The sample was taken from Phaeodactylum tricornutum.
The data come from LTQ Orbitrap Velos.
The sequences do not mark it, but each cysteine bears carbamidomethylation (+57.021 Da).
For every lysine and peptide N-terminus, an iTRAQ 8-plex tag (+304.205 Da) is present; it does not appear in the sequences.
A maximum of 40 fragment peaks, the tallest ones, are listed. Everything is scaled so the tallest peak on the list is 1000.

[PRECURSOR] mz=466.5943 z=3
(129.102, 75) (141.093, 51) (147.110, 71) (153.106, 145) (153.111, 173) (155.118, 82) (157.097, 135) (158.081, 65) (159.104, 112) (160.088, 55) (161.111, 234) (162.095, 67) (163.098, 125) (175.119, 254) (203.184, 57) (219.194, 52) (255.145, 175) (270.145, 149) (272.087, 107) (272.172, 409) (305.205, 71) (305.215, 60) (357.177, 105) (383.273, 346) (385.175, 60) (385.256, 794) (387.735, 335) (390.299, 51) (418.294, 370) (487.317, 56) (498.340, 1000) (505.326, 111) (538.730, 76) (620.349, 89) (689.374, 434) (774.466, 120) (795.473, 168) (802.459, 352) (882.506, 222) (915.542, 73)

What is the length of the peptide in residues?
The peptide is 9 residues long.

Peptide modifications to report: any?
Yes. To report: phosphorylation on S4.

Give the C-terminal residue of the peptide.
That is arginine (R).

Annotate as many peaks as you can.
175.12 y1 | 272.17 y2 | 385.26 y3 | 498.34 y4 | 418.29 b1 | 505.33 b2 | 255.15 y2-NH3 | 795.47 y7-H3PO4 | 882.51 y8-H3PO4 | 487.32 b2-H2O | 689.37 b4-H3PO4 | 802.46 b5-H3PO4 | 915.54 b6-H3PO4 | 390.30 a1 | 305.22 intact tag

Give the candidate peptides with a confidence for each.
LSDS[+79.9663]LILPR 0.99

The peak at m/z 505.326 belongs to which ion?
For m/z 505.326, the assignment is b2: the first 2 residues (LS), charge 1+.